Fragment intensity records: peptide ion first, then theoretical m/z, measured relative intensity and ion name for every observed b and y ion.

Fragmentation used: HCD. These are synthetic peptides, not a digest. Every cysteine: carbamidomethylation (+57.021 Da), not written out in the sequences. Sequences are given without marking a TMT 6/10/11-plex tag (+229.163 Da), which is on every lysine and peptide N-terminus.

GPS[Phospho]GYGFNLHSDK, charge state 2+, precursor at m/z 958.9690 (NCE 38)
287.192 / 41 "b1"; 376.276 / 100 "y1"; 384.244 / 5 "b2"; 491.303 / 16 "y2"; 578.335 / 36 "y3"; 608.264 / 1 "b4"; 715.394 / 27 "y4"; 771.328 / 2 "b5"; 828.478 / 8 "y5"; 942.521 / 6 "y6"
1146.610 / 6 "y8"; 1309.674 / 1 "y9"; 1366.695 / 4 "y10"

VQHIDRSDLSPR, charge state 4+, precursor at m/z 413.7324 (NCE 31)
175.119 / 16 "y1"; 180.106 / 1 "y3²⁺"; 272.172 / 17 "y2"; 297.682 / 17 "b3²⁺"; 326.861 / 2 "b6³⁺"; 329.239 / 33 "b1"; 354.224 / 2 "b4²⁺"; 355.872 / 1 "b7³⁺"; 359.204 / 15 "y3"; 394.214 / 31 "b8³⁺"
399.211 / 19 "y10³⁺"; 411.737 / 3 "b5²⁺"; 415.728 / 23 "y7²⁺"; 431.909 / 2 "b9³⁺"; 457.297 / 76 "b2"; 460.919 / 3 "b10³⁺"; 472.288 / 33 "y4"; 473.241 / 57 "y8²⁺"; 529.783 / 100 "y9²⁺"; 590.817 / 11 "b8²⁺"
594.356 / 19 "b3"; 598.313 / 23 "y10²⁺"; 647.359 / 4 "b9²⁺"; 662.342 / 3 "y11²⁺"; 674.347 / 7 "y6"; 690.875 / 2 "b10²⁺"; 822.467 / 1 "b5"

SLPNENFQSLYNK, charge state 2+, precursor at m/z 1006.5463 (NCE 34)
317.202 / 75 "b1"; 376.276 / 31 "y1"; 430.286 / 100 "b2"; 490.319 / 33 "y2"; 527.339 / 2 "b3"; 641.382 / 8 "b4"; 653.382 / 36 "y3"; 766.466 / 15 "y4"; 770.425 / 15 "b5"; 791.907 / 9 "y11²⁺"
848.449 / 5 "y12²⁺"; 853.498 / 29 "y5"; 884.468 / 15 "b6"; 981.557 / 15 "y6"; 1031.536 / 10 "b7"; 1128.625 / 11 "y7"; 1159.594 / 9 "b8"; 1242.668 / 9 "y8"; 1246.627 / 7 "b9"; 1359.711 / 5 "b10"
1371.711 / 3 "y9"; 1485.754 / 3 "y10"; 1522.774 / 2 "b11"; 1582.806 / 21 "y11"; 1636.817 / 2 "b12"; 1695.890 / 2 "y12"

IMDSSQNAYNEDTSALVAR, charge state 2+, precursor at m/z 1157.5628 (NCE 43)
175.119 / 78 "y1"; 246.156 / 20 "y2"; 343.254 / 94 "b1"; 345.224 / 15 "y3"; 458.309 / 12 "y4"; 474.295 / 29 "b2"; 529.346 / 12 "y5"; 589.322 / 100 "b3"; 616.378 / 11 "y6"; 676.354 / 27 "b4"
717.425 / 87 "y7"; 763.386 / 18 "b5"; 832.452 / 16 "y8"; 891.444 / 21 "b6"; 961.495 / 6 "y9"; 1005.487 / 24 "b7"; 1075.538 / 5 "y10"; 1076.524 / 21 "b8"; 1238.601 / 3 "y11"; 1239.588 / 8 "b9"
1309.638 / 3 "y12"; 1423.681 / 4 "y13"; 1725.804 / 4 "y16"